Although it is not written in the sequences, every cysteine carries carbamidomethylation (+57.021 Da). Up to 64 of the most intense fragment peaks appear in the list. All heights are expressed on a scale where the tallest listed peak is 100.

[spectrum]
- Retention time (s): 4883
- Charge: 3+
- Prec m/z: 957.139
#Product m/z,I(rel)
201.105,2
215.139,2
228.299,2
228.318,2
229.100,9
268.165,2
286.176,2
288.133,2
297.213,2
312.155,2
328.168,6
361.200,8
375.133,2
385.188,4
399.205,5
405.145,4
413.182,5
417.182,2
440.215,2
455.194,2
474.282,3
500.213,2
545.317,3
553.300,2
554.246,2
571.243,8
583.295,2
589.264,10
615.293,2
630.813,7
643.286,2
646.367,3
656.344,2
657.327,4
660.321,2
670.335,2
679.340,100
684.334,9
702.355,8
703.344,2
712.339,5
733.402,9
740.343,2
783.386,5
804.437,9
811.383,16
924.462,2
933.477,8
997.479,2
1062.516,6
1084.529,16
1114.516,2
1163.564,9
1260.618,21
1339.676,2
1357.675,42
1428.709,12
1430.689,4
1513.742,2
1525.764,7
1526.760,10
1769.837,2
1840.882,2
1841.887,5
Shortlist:
1. GMDTLALPMVAN(-17.03)FPAPPTEEASTAIWR | 0.70
2. anything else | 0.30
Labelled peaks: int. PM-28 = 201.105, int. TL = 215.139, int. PM = 229.100, int. TLA-18 = 268.165, int. TLA = 286.176, int. PMV = 328.168, y2 = 361.200, int. PMVA = 399.205, b4 = 405.145, int. AN(-17.03)FP = 413.182, y3 = 474.282, b5-18 = 500.213, y4 = 545.317, int. PPTEE = 554.246, b6 = 589.264, y11(2+) = 630.813, int. PMVAN(-17.03)F = 643.286, y5 = 646.367, y12-18(2+) = 670.335, y12(2+) = 679.340, b7-18 = 684.334, b7 = 702.355, y6 = 733.402, y7 = 804.437, y8 = 933.477, y9 = 1062.516, y20(2+) = 1084.529, y10 = 1163.564, y11 = 1260.618, y12-18 = 1339.676, y12 = 1357.675, y13 = 1428.709, y14 = 1525.764, y14 M+1 = 1526.760, y16 = 1769.837, y17 = 1840.882

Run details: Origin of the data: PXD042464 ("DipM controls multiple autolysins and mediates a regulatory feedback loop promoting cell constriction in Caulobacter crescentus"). Sample: Caulobacter vibrioides. Sample details: strain: NA1000 derivative; material: cells; extract: anti-FLAG co-immunoprecipitation after formaldehyde crosslinking. Protease for the digest: trypsin. Acquired on Q Exactive Plus with HCD.